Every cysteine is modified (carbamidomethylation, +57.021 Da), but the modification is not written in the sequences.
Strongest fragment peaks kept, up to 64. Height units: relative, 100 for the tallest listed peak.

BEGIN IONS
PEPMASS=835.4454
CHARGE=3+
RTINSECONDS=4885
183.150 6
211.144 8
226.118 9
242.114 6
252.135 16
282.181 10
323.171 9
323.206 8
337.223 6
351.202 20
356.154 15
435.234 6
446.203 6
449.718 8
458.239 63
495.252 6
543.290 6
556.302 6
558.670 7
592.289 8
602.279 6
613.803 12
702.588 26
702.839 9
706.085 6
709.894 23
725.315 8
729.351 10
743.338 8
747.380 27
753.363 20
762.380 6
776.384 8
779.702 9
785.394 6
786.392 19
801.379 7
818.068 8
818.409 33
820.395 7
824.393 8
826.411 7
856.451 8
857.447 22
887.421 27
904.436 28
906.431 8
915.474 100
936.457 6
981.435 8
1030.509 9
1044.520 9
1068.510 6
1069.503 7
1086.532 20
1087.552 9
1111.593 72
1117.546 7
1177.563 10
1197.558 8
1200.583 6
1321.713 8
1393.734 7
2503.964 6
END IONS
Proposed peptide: LAFSDDLGPLGPPLPVPACSLTPR(+14.02) (prob. 90%)
PTMs: methylation on R24; Calculated mass: 2503.3145 Da; Intensity explained: 46%; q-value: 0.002; Protein: Probable ribonuclease ZC3H12D (ZC3H12D, A2A288); Residues the ladder does not order: L1-L7, G8-G11, P13-L14, P15-V16, C19-R24
Fragment assignments:
- 747.38: y6
- 818.41: y7
- 915.47: y8
- 458.24: y8++
- 1111.59: y10
- 556.30: y10++
- 1321.71: y12
- 709.89: y13++
- 762.38: b7
- 1086.53: b11
- 1393.73: b14
- 449.72: y8-NH3++
- 801.38: b8-H2O
- 183.15: internal-PL-CO
- 211.14: internal-PL
- 252.14: internal-GPP

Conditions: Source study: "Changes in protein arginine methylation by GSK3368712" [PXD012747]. Sample: Homo sapiens. Digestion protease: trypsin. Fragment ions were generated by HCD.